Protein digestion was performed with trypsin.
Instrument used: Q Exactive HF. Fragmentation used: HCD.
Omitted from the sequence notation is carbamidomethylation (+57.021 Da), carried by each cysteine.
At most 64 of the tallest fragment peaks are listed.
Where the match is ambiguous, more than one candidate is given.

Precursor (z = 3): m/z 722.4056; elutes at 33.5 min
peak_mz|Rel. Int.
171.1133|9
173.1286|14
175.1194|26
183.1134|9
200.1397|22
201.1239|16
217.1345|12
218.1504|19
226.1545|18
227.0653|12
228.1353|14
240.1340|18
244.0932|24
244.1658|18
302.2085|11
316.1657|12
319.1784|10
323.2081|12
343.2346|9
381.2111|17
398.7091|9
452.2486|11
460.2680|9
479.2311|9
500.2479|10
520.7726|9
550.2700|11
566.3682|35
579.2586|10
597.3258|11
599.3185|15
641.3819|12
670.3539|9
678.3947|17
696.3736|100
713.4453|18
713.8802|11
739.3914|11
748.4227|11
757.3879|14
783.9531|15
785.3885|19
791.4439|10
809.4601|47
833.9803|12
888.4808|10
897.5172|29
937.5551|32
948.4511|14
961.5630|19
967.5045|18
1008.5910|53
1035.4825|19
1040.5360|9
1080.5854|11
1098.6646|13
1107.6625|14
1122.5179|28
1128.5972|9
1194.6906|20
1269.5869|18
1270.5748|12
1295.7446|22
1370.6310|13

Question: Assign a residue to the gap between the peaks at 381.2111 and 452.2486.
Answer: Here the gap is 71.0375, a match for alanine (A) with its residue mass of 71.0371.

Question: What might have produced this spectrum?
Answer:
- DQKGAVASLTSVAKLPFAYAK 0.99

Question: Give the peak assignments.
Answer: internal AV (171.1133), y2-H2O (200.1397), y2-NH3 (201.1239), y2 (218.1504), b2-NH3 (227.0653), internal GAV (228.1353), b2 (244.0932), internal PFA (316.1657), y3 (381.2111), y4 (452.2486), internal PFAY (479.2311), b5 (500.2479), b11-H2O++ (520.7726), internal PFAYA (550.2700), b6 (599.3185), y19+++ (641.3819), b7 (670.3539), y6 (696.3736), y14++ (748.4227), b8 (757.3879), b16++ (783.9531), y7 (809.4601), y18++ (897.5172), y8 (937.5551), y19++ (961.5630), y9 (1008.5910), b11-H2O (1040.5360), y10 (1107.6625), y11 (1194.6906), y12 (1295.7446)